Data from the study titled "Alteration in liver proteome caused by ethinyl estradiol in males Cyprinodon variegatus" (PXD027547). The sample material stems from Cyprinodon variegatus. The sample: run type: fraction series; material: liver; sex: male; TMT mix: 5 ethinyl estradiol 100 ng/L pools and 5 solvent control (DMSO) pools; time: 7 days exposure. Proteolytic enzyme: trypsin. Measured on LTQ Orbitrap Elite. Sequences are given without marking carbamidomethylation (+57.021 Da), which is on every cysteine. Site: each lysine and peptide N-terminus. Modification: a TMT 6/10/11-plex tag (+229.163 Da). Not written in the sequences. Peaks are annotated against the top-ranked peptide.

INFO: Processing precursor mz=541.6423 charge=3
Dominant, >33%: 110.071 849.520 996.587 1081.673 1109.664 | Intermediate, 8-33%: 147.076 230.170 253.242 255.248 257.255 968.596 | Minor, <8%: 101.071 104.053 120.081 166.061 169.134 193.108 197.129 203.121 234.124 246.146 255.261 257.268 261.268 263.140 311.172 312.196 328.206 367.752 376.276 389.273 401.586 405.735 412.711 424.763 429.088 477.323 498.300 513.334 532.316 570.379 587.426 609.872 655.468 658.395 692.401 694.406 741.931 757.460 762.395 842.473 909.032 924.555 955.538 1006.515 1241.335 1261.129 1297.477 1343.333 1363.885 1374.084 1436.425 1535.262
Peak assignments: [(147.076, "y1"), (246.146, "y2"), (587.426, "b1"), (367.752, "b2++"), (849.520, "b3"), (996.587, "b4"), (1109.664, "b5"), (968.596, "a4"), (1081.673, "a5"), (101.071, "imm. Q"), (104.053, "imm. M"), (110.071, "imm. H"), (120.081, "imm. F"), (230.170, "cleaved tag")]
What it could be:
#1 KFDFIHMVQ, probability 0.95
Modified residues: only the fixed ones
Matched intensity: 74%
Cleavages seen: 7 of 8
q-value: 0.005
Source protein: Histamine N-methyltransferase (A0A3Q2DCM0)
Protein positions: 134-142
Precursor neutral mass: 1621.905 Da
Residues whose order the peaks leave open: H6-M7